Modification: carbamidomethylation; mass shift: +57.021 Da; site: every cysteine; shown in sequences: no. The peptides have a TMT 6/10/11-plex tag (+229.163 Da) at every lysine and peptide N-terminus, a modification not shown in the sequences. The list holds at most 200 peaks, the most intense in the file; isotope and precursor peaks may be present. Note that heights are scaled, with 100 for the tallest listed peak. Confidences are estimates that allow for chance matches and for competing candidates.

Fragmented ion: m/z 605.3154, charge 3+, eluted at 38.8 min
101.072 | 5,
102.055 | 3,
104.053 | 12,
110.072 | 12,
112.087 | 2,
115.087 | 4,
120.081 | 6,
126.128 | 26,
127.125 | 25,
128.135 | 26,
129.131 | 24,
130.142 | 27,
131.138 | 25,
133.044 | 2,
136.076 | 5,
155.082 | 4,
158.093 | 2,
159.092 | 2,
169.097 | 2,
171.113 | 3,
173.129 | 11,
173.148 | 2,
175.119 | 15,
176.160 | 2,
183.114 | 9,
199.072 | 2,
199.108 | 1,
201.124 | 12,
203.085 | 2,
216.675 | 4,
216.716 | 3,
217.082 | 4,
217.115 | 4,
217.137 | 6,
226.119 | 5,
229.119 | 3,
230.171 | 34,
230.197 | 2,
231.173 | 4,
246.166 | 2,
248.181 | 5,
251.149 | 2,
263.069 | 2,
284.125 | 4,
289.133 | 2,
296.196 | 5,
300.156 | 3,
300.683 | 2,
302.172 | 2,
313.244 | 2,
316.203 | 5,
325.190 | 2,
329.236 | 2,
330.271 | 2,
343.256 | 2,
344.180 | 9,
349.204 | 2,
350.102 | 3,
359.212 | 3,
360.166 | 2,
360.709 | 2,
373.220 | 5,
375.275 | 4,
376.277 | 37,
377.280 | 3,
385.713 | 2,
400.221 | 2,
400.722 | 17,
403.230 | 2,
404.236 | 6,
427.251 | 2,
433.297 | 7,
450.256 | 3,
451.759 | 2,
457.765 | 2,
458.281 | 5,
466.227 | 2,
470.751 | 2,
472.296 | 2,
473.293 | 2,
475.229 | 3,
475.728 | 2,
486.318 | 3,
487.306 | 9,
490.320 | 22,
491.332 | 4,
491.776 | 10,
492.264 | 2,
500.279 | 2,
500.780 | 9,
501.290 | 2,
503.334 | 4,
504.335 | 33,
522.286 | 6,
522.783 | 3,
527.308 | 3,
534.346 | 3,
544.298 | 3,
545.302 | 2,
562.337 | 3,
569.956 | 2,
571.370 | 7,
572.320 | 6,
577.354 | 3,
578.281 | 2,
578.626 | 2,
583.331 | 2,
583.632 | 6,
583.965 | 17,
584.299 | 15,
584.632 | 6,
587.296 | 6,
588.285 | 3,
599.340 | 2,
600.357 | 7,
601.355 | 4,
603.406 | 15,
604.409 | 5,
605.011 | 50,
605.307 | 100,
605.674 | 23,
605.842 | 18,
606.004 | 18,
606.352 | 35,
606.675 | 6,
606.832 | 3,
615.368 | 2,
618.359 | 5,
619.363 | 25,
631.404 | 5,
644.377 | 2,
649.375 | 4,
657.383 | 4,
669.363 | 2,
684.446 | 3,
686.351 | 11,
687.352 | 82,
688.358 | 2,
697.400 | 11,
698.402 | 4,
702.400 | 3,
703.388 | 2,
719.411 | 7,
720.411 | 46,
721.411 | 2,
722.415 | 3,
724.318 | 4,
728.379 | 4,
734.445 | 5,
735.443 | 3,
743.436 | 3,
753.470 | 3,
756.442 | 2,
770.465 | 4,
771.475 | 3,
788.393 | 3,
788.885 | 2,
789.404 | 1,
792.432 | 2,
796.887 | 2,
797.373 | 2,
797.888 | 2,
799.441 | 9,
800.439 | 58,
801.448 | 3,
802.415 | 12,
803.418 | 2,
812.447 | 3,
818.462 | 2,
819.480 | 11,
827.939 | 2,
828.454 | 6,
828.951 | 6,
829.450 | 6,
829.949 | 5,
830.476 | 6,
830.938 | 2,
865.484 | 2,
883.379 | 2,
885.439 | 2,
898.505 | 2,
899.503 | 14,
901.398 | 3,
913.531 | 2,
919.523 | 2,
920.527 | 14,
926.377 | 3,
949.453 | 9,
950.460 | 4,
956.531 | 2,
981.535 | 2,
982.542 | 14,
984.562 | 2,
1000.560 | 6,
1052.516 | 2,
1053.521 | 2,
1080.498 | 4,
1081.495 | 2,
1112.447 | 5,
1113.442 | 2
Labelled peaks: 101.072 imm. Q, 102.055 imm. E, 104.053 imm. M, 126.128 reporter, 127.125 reporter, 128.135 reporter, 129.131 reporter, 130.142 reporter, 131.138 reporter, 230.171 whole tag, 231.173 whole tag isotope, 359.212 b1, 376.277 y1, 377.280 y1 isotope, 473.293 y2-NH3, 490.320 y2, 583.331 b3-NH3, 600.357 b3, 601.355 b3 isotope, 603.406 y3, 604.409 y3 isotope, 734.445 y4, 735.443 y4 isotope, 802.415 b5, 803.418 b5 isotope, 865.484 y5, 949.453 b6, 950.460 b6 isotope, 1080.498 b7, 1081.495 b7 isotope
ID: EQLSDM(ox)MMINK, 0.90
Monoisotopic mass: 1812.9190 Da
Precursor mass error: +3.0 ppm
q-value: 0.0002
Protein: IQ motif containing GTPase activating protein 1 (Iqgap1, A0A8I6AJK7)
Protein positions: 1062-1072
Species: Rattus norvegicus
Observed mass: 1812.924 Da
Stretches of unproven order: Q2-L3, S4-D5

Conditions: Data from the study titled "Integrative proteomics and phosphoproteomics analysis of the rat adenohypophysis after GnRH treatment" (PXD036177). Biological source: Rattus norvegicus. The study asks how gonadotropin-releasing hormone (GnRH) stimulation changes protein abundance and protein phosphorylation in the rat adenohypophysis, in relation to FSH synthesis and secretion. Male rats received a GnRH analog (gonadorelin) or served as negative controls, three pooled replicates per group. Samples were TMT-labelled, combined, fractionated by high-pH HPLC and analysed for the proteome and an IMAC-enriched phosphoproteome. Experimental condition: material: adenohypophysis; multiplexed conditions: negative control and GnRH (gonadorelin) treated. The digest was prepared with trypsin. Fragmentation was carried out by HCD, with Q Exactive HF as the instrument.